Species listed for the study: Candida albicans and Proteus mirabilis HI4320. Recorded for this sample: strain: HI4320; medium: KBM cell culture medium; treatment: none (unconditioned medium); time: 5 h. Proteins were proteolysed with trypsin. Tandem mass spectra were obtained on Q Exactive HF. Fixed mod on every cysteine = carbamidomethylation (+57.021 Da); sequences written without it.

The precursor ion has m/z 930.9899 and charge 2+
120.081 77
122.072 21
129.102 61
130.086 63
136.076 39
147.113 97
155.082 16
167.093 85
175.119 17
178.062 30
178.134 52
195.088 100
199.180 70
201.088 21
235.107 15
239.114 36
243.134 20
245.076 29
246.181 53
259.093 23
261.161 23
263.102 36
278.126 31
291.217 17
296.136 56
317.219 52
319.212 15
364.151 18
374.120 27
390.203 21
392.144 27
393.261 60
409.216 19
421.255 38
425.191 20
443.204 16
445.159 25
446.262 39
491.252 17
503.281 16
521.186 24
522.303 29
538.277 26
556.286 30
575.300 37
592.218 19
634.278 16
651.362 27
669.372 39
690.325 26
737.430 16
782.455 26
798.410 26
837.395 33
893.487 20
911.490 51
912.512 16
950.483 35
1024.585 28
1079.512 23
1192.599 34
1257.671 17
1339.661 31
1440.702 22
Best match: IIGHTFIEIFDEEAVK
Match probability: 99%
Other candidates: none
Mods: none
Molecular formula: C87H133N19O26
Theoretical neutral mass: 1859.9669 Da
Explained intensity: 80%
Bonds covered: 12 of 15
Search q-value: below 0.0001
Protein: GMP synthase [glutamine-hydrolyzing] (guaA, B4EY59)
Precursor neutral mass: 1859.965 Da
Explained peaks: 195.088: int. GH, 147.113: y1+, 167.093: int. GH-CO, 120.081: immonium F, 199.180: a2+, 130.086: y1-NH3+, 129.102: y1-H2O+, 393.261: a4+, 296.136: int. GHT, 246.181: y2+, 317.219: y3+, 911.490: b8+, 446.262: y4+, 669.372: b6+, 421.255: b4+, 575.300: y5+, 263.102: int. FD, 239.114: int. HT, 950.483: y8+, 1192.599: y10+, 837.395: y7+, 1339.661: y11+, 278.126: int. GHT-H2O, 522.303: b5+, 245.076: int. DE, 1024.585: b9+, 374.120: int. DEE, 651.362: b6-H2O+, 392.144: int. FDE, 690.325: y6+, 782.455: b7+, 445.159: int. DEEA, 521.186: int. FDEE, 1079.512: y9+, 261.161: int. FI, 259.093: int. EE, 1440.702: y12+, 390.203: int. FIE, 201.088: int. EA, 243.134: int. IE, 893.487: b8-H2O+, 409.216: int. IGHT, 491.252: int. TFIE, 443.204: int. GHTF, 235.107: int. FD-CO